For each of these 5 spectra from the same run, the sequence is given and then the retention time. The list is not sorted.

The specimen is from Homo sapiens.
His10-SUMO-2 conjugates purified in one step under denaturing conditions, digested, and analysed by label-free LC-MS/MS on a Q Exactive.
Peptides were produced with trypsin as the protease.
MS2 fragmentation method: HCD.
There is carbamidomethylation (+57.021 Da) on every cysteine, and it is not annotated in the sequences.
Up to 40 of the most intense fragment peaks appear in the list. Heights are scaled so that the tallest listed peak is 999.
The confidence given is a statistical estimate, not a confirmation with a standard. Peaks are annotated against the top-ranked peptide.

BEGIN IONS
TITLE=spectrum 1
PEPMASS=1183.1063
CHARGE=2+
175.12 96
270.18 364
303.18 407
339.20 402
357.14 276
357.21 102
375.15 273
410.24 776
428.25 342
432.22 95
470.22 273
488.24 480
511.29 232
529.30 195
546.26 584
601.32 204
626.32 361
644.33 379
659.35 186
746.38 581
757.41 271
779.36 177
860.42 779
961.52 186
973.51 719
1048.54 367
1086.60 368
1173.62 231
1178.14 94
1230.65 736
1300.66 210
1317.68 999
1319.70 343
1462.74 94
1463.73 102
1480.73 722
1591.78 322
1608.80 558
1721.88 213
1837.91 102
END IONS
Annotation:
- 175.12: y1
- 270.18: b2
- 303.18: y2
- 339.20: b3-H2O
- 357.21: b3
- 375.15: internal SATD
- 410.24: b4-H2O
- 428.25: b4
- 432.22: y3
- 511.29: b5-H2O
- 529.30: b5
- 546.26: y4
- 626.32: b6-H2O
- 644.33: b6
- 659.35: y5
- 746.38: y6
- 757.41: b7
- 860.42: y7
- 973.51: y8
- 1048.54: b9
- 1086.60: y9
- 1173.62: y10
- 1230.65: y11
- 1317.68: y12
- 1462.74: y13-H2O
- 1480.73: y13
- 1591.78: y14-NH3
- 1608.80: y14
- 1721.88: y15
Sequence: [Carbamyl]-LISATDIQYSGSLLNSLNEQR
Estimated confidence: 99%
tR = 108.7 min

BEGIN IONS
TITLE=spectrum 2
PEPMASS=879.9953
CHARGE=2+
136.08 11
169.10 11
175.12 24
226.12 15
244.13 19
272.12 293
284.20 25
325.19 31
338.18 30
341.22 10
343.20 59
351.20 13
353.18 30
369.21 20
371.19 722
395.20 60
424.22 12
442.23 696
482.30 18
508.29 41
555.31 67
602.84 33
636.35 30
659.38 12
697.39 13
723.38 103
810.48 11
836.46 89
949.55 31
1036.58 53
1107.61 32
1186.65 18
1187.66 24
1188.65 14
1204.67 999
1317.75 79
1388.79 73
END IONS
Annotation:
- 136.08: imm Y
- 169.10: internal PA
- 175.12: y1
- 244.13: a2
- 272.12: b2
- 284.20: internal LVA
- 338.18: y2
- 343.20: a3
- 353.18: b3-H2O
- 369.21: internal LPAS
- 371.19: b3
- 395.20: y3
- 424.22: b4-H2O
- 442.23: b4
- 482.30: internal PASLI
- 508.29: y4
- 555.31: b5
- 602.84: y11 2+
- 636.35: y5
- 659.38: y12 2+
- 723.38: y6
- 836.46: y7
- 949.55: y8
- 1036.58: y9
- 1107.61: y10
- 1186.65: y11-H2O
- 1187.66: y11-H2O isotope
- 1204.67: y11
- 1317.75: y12
- 1388.79: y13
Sequence: [Carbamyl]-DLVALPASLISQIGYR
Estimated confidence: 99%
tR = 116.7 min

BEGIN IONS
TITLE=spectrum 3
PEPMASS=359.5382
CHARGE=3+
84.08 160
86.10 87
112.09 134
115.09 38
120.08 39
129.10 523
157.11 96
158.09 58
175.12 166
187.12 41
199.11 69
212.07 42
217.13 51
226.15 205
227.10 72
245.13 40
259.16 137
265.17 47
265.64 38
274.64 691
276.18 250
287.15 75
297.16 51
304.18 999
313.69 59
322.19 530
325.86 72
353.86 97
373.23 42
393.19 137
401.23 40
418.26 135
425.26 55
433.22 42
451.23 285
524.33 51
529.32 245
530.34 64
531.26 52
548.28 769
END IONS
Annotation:
- 84.08: imm K-NH3
- 112.09: imm R-NH3
- 120.08: imm F
- 157.11: y1-H2O
- 158.09: y1-NH3
- 175.12: y1
- 199.11: internal PE-CO
- 217.13: internal FP-CO
- 226.15: internal PK
- 227.10: internal PE
- 245.13: internal FP
- 265.17: b4 2+
- 265.64: y4-H2O 2+
- 274.64: y4 2+
- 276.18: a2
- 287.15: b2-NH3
- 304.18: b2
- 313.69: b5 2+
- 322.19: y2
- 353.86: precursor-NH3 3+
- 401.23: b3
- 433.22: y3-H2O
- 451.23: y3
- 529.32: b4
- 531.26: y4-NH3
- 548.28: y4
Sequence: RFPKPEFR
Estimated confidence: 99%
tR = 26.7 min

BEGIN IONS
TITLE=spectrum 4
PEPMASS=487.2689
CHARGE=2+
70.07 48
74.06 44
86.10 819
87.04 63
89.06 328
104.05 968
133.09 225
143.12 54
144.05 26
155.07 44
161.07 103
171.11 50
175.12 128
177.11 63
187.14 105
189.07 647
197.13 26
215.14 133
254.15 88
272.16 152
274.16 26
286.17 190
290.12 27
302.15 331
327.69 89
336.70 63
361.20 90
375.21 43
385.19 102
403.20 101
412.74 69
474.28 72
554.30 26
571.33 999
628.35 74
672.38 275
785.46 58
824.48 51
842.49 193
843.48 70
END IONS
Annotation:
- 70.07: imm P
- 74.06: imm T
- 86.10: imm L/I
- 104.05: imm M
- 143.12: internal GL-CO
- 161.07: a2
- 171.11: internal GL
- 175.12: y1
- 187.14: internal LT-CO
- 189.07: b2
- 197.13: internal LT-H2O
- 215.14: internal LT
- 254.15: internal GLT-H2O
- 272.16: internal GLT
- 274.16: a3
- 286.17: y4 2+
- 302.15: b3
- 327.69: y5-H2O 2+
- 336.70: y5 2+
- 361.20: y2
- 375.21: a4
- 385.19: b4-H2O
- 403.20: b4
- 412.74: y7-H2O 2+
- 474.28: y3
- 554.30: y4-NH3
- 571.33: y4
- 672.38: y5
- 785.46: y6
- 824.48: y7-H2O
- 842.49: y7
Sequence: MGLTPLWR
Estimated confidence: 99%
tR = 71.9 min

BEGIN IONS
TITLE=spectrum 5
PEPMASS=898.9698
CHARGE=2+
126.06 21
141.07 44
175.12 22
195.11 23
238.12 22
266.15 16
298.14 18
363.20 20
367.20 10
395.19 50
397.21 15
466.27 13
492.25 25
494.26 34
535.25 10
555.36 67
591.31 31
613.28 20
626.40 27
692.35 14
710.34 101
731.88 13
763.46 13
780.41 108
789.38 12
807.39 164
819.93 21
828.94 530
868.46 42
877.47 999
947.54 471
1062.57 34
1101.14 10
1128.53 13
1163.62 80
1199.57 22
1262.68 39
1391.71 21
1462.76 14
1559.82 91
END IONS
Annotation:
- 141.07: b1
- 175.12: y1
- 195.11: internal PP
- 238.12: b2
- 266.15: internal PPA
- 298.14: internal PAE
- 395.19: internal PPAE
- 397.21: internal PAEV
- 494.26: internal PPAEV
- 535.25: b5
- 555.36: y5
- 613.28: internal PAEVTD
- 626.40: y6
- 731.88: y14 2+
- 763.46: y7
- 780.41: y15 2+
- 819.93: y16-H2O 2+
- 828.94: y16 2+
- 947.54: y9
- 1062.57: y10
- 1163.62: y11
- 1262.68: y12
- 1391.71: y13
- 1462.76: y14
- 1559.82: y15
Sequence: [Carbamyl]-PPPAEVTDPSHAPAVLR
Estimated confidence: 99%
tR = 57.5 min